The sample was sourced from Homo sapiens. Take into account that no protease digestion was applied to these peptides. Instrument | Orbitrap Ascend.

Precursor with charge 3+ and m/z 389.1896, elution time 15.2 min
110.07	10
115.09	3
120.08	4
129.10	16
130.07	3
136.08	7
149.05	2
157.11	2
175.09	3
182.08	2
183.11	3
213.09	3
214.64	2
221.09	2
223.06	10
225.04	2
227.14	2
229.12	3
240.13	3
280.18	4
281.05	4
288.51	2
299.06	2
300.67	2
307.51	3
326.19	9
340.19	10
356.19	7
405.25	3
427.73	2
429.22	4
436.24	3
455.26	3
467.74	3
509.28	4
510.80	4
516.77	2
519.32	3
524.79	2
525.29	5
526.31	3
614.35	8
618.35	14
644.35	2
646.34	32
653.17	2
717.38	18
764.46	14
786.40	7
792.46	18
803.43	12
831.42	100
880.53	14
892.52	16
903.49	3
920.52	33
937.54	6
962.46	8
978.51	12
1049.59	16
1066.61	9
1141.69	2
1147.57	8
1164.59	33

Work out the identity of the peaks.
509.28 is b5, 646.34 is b6, 717.38 is b7, 831.42 is b8, 962.46 is b9, 618.35 is a6, 803.43 is a8, 110.07 is immonium H

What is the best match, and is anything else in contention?
SPRPAHANMNA - almost certain, 98%

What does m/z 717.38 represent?
The signal at m/z 717.38 corresponds to b7, namely the first 7 residues (SPRPAHA), charge 1+.

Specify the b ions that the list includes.
b5, b6, b7, b8 and b9.

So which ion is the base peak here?
m/z 831.42 is assigned as b8, that is, the first 8 residues (SPRPAHAN), charge 1+.